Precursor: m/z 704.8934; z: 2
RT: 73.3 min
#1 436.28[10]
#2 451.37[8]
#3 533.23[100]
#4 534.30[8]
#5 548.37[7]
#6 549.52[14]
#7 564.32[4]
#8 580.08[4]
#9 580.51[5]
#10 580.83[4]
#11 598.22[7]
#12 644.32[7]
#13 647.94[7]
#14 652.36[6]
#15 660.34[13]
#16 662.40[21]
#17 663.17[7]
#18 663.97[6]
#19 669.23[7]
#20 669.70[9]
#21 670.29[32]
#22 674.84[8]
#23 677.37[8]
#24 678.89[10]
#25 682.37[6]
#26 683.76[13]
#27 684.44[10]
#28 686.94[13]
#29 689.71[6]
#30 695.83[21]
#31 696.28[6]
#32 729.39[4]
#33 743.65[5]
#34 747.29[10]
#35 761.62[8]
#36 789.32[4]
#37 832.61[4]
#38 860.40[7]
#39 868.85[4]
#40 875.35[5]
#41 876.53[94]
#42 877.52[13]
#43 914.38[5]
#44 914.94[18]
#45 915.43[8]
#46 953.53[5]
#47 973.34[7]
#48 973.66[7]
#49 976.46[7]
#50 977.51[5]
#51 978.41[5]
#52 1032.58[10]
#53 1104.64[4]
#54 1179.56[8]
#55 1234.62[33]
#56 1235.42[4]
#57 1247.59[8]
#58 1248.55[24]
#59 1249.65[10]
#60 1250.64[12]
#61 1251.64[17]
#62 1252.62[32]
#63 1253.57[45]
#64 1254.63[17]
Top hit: [+304.2071]-MLIVDGVSDR (almost certain)
PTMs: a TMTpro tag on the N-terminus
Calculated monoisotopic mass: 1407.7716 Da
Precursor error: +0.4 ppm
Matched intensity: 42%
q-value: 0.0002
Organism: Streptomyces formicae
Order not fixed by the main ion series: V4-D5, G6-V7, S8-D9
Peaks accounted for:
m/z 436.28: b1
m/z 533.23: y5
m/z 534.30: y5 M+1
m/z 644.32: b3-H2O
m/z 662.40: b3
m/z 695.83: p-H2O++
m/z 729.39: y7-H2O
m/z 747.29: y7
m/z 860.40: y8
m/z 876.53: b5
m/z 877.52: b5 M+1
m/z 915.43: b6-H2O
m/z 1032.58: b7
m/z 1234.62: b9
m/z 1235.42: b9 M+1

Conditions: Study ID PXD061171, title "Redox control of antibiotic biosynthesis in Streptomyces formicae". Sample origin: Streptomyces formicae. The sample: material: whole-cell biomass; medium: SFM agar; time: 5 days growth. The proteins had been digested by trypsin. Acquired on Orbitrap Eclipse with CID. Fragments were measured at unit resolution, so match them within 0.5 m/z.